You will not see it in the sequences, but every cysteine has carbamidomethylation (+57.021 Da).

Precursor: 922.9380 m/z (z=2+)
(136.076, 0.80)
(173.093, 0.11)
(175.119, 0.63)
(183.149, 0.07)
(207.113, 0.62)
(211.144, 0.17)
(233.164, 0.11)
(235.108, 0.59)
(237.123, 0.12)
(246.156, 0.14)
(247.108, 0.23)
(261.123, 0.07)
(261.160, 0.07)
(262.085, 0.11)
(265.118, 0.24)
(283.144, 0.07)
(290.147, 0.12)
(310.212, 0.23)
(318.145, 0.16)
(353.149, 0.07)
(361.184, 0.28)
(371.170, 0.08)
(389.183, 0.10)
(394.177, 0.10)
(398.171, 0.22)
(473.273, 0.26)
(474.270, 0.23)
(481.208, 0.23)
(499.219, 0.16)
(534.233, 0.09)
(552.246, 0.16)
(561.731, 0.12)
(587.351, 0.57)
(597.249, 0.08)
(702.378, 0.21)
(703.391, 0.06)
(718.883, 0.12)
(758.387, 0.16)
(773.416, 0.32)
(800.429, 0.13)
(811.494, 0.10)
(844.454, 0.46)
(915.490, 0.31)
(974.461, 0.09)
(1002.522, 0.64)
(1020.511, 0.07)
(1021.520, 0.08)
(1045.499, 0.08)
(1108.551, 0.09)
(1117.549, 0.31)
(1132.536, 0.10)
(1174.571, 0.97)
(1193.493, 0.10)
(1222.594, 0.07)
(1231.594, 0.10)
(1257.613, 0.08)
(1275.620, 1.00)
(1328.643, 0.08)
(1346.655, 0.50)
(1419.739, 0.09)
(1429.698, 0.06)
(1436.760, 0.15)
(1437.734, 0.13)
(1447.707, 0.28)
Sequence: SFYTATGDSAAADLLADR - almost certain, 99%
Modifications: none; Elemental formula: C79H121N21O30; Monoisotopic mass: 1843.8588 Da; Error: +1.4 ppm; Share of listed intensity explained: 74%; From protein: Lipoprotein (FRAAL4565, Q0RH27); Residues: 119-136
Peak assignments: y1 (175.119); y2 (290.147); y3 (361.184); y4 (474.270); y5 (587.351); y6 (702.378); y7 (773.416); y8 (844.454); y9 (915.490); y10 (1002.522); y11 (1117.549); y12 (1174.571); y13 (1275.620); y14 (1346.655); y15 (1447.707); b2 (235.108); b3 (398.171); b4 (499.219); y13-H2O (1257.613); y14-H2O (1328.643); y15-H2O (1429.698); b4-H2O (481.208); b5-H2O (552.246); a2 (207.113); TA internal (173.093); YT-CO internal (237.123); YT-H2O internal (247.108); YT internal (265.118); imm(Y) (136.076)

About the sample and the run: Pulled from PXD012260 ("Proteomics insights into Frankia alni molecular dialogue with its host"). The biological source of the sample is Frankia alni ACN14a. Experimental condition: strain: ACN14a. The proteins had been digested by trypsin. Recorded on Q Exactive.